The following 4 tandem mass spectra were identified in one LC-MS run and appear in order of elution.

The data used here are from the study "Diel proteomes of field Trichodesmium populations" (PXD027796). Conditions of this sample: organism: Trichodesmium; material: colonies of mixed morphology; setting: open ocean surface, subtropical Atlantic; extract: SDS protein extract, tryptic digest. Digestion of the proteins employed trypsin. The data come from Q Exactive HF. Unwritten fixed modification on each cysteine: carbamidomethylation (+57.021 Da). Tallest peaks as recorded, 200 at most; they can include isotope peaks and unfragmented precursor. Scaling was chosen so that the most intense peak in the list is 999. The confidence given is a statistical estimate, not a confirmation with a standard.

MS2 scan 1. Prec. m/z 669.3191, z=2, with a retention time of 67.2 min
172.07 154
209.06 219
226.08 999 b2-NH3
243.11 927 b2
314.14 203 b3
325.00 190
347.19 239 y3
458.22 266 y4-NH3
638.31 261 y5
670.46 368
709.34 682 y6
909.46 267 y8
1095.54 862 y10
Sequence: NQADSLAYQAEK
Assignment confidence: almost certain

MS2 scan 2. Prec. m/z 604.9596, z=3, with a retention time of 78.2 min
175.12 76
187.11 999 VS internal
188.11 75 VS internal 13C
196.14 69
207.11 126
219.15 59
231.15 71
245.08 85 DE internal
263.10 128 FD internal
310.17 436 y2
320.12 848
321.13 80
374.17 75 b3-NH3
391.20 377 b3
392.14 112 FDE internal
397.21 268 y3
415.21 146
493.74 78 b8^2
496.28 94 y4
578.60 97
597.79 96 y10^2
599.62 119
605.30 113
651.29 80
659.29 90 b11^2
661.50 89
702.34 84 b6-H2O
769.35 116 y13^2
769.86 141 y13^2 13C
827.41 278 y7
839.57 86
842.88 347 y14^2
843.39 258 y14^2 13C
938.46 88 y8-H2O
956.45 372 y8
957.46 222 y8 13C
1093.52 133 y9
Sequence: KFDEVTHETTEVSYK
Assignment confidence: almost certain

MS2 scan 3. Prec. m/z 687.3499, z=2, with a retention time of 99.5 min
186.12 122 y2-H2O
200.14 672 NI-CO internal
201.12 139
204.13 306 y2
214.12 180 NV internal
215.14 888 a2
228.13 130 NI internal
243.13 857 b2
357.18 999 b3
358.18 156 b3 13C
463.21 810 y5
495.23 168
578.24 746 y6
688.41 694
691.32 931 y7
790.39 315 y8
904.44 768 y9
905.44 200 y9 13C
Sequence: LENINVIDSGDGK
Assignment confidence: almost certain

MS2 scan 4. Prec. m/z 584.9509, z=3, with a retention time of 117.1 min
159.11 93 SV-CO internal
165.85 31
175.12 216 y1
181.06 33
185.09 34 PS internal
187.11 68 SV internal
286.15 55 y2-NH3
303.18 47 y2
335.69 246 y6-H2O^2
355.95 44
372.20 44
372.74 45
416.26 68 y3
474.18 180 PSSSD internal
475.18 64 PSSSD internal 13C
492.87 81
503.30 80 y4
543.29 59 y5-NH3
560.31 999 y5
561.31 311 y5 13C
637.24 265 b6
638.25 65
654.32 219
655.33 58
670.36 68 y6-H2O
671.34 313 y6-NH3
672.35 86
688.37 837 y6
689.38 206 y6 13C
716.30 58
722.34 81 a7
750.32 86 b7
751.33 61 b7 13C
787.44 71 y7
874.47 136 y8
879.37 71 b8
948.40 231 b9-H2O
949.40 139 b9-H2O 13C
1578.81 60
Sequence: YPSSSDLESVQGSLQR
Assignment confidence: almost certain